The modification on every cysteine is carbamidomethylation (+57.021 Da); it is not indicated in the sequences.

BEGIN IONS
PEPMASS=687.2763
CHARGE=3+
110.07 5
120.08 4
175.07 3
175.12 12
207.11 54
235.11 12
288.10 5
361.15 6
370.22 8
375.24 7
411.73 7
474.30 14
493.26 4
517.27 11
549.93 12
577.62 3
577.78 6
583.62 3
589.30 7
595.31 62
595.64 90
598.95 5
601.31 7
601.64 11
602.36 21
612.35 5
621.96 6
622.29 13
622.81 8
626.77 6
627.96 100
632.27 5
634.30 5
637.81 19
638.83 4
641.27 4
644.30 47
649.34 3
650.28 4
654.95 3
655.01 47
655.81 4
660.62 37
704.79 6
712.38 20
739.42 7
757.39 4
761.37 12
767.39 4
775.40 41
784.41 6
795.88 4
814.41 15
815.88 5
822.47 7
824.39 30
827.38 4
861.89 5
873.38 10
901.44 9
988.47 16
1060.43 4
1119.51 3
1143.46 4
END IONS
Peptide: S(ph)FGS(ph)PNRAYT(ph)HQVVTR
Match confidence: 99%
Elemental formula: C79H125N26O33P3 | Precursor mass error: -2.2 ppm | Intensity explained: 19% | Precursor neutral mass: 2058.807 Da
Fragment matches:
* 175.12 = y1
* 375.24 = y3
* 474.30 = y4
* 602.36 = y5
* 739.42 = y6
* 370.22 = y6²⁺
* 577.78 = y9²⁺
* 761.37 = y12²⁺
* 873.38 = y14²⁺
* 822.47 = y7-H3PO4
* 411.73 = y7-H3PO4²⁺
* 493.26 = y8-H3PO4²⁺
* 712.38 = y12-H3PO4²⁺
* 795.88 = y13-H3PO4²⁺
* 824.39 = y14-H3PO4²⁺
* 110.07 = immonium H
* 120.08 = immonium F

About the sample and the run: Origin: chemical peptide synthesis.